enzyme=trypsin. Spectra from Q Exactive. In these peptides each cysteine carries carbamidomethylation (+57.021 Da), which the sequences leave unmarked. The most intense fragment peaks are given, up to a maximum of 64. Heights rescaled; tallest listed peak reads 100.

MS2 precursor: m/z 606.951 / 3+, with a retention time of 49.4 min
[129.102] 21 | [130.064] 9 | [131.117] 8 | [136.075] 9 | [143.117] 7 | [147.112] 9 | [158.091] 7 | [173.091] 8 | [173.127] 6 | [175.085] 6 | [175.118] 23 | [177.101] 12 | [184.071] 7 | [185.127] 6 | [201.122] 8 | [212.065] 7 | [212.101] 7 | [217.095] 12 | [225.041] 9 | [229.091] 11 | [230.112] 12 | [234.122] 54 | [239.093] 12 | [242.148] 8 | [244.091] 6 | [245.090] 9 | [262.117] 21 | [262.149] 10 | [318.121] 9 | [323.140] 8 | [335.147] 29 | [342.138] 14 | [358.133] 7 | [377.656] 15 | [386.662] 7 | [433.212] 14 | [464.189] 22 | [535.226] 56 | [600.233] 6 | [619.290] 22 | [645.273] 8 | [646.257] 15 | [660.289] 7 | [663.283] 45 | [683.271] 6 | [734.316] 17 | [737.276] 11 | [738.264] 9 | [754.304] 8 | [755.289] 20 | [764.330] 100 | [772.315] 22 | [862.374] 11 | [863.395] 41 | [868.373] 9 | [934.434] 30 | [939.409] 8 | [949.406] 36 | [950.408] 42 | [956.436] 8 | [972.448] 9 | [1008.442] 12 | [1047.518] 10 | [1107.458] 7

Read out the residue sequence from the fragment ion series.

The 3+ precursor at m/z 606.951 corresponds to a neutral mass of 1817.831 Da.

y fragments, read from the C-terminus, starting with one water and one proton (19.018):
y1 175.118: +156.100 = R
y2 335.147: +160.029 = C(+57.02)
y3 464.189: +129.042 = E
y4 535.226: +71.037 = A
y5 663.283: +128.057 = Q
y6 764.330: +101.047 = T
y7 863.395: +99.065 = V
y8 934.434: +71.039 = A
y9 1047.518: +113.084 = L/I
Last y ion to whole peptide (MH+): 771.32 = residues not identified by this step

b series, N-terminal end first, starting from the mass of a proton (1.007):
b2 229.091: +228.084 = a gap that fits M + P, or N + N (order open)
b3 358.133: +129.042 = E
b5 600.233: +242.100 = a gap that fits N + Q (order open)
b7 772.315: +172.082 = a gap that fits A + T (order open)
b9 956.436: +184.121 = a gap that fits A + L/I (order open)

Partial sequence: [228.084 Da]E[242.100 Da][172.082 Da]LAVTQAECR. L is written for L/I.

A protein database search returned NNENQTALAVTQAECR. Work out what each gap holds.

NN weighs 228.086, for the gap of 228.084.
NQ weighs 242.102, for the gap of 242.100.
TA weighs 172.085, for the gap of 172.082.
The whole peptide comes to 1817.833 Da, against 1817.831 measured.

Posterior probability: 99%
Ion assignments: 158.091 [y1-NH3], 173.091 [int(TA)], 173.127 [int(VT-CO)], 175.118 [y1], 185.127 [int(AL)], 201.122 [int(VT)], 212.065 [b2-NH3], 212.101 [int(QT-H2O)], 229.091 [b2], 230.112 [int(QT)], 244.091 [int(NE)], 318.121 [y2-NH3], 323.140 [y5-H2O^2], 335.147 [y2], 358.133 [b3], 464.189 [y3], 535.226 [y4], 600.233 [b5], 645.273 [y5-H2O], 646.257 [y5-NH3], 663.283 [y5], 683.271 [b6-H2O], 754.304 [b7-H2O], 755.289 [b7-NH3], 764.330 [y6], 772.315 [b7], 863.395 [y7], 868.373 [b8-NH3], 934.434 [y8], 939.409 [b9-NH3], 956.436 [b9], 1047.518 [y9]
Looks chimeric with: NFSQDWSNGR [z=2] - 262.117 [b2], 433.212 [y4], 619.290 [y5], 734.316 [y6], 862.374 [y7], 949.406 [y8]